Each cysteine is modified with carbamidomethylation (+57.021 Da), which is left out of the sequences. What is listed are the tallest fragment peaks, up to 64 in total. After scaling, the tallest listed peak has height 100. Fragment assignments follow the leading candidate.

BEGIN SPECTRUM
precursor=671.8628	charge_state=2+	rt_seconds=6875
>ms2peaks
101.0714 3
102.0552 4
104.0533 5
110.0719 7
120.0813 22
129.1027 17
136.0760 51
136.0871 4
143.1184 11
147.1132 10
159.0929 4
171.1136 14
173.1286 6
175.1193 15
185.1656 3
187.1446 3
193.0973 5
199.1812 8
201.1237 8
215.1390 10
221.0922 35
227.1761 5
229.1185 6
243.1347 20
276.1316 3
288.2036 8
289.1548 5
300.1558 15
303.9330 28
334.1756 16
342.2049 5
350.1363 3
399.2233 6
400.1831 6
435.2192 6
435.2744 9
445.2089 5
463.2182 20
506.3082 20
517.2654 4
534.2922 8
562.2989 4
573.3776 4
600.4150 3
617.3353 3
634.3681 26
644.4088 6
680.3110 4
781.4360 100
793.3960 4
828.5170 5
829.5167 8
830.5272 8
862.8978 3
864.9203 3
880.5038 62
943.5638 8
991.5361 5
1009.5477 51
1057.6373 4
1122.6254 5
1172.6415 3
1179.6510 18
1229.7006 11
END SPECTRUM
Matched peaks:
| m/z | ion |
|---|---|
| 175.12 | y1 +R |
| 288.20 | y2 +L |
| 435.27 | y3 +F |
| 506.31 | y4 +A |
| 634.37 | y5 +Q |
| 781.44 | y6 +F |
| 880.50 | y7 +V |
| 1009.55 | y8 +E |
| 1122.63 | y9 +L |
| 1179.65 | y10 +G |
| 221.09 | b2 +YG |
| 334.18 | b3 +L |
| 463.22 | b4 +E |
| 617.34 | y5-NH3 |
| 991.54 | y8-H2O |
| 445.21 | b4-H2O |
| 193.10 | a2 |
| 143.12 | int GL-CO |
| 171.11 | int GL |
| 201.12 | int EV-CO |
| 215.14 | int LE-CO |
| 229.12 | int EV |
| 243.13 | int LE |
| 300.16 | int GLE |
| 342.20 | int LEV |
| 399.22 | int GLEV |
| 101.07 | imm(Q) |
| 102.06 | imm(E) |
| 120.08 | imm(F) |
| 136.08 | imm(Y) |
Putative peptide: YGLEVFQAFLR (confidence 99%)
Mods: none
Calculated monoisotopic mass: 1341.7081 Da
Explained intensity: 73%
Bond coverage: 10 of 10
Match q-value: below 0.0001
Protein: Regulator of G-protein signaling 3 (Rgs3, Q9DC04)
Taxon: Mus musculus
Measured neutral mass: 1341.711 Da

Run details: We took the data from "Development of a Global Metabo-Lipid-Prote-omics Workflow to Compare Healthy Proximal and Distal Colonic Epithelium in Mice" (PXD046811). Organism(s): Mus musculus. Sample conditions: genotype: wild type; health: healthy. Digestion was done with trypsin. Acquisition details: instrument Q Exactive HF-X, fragmentation HCD.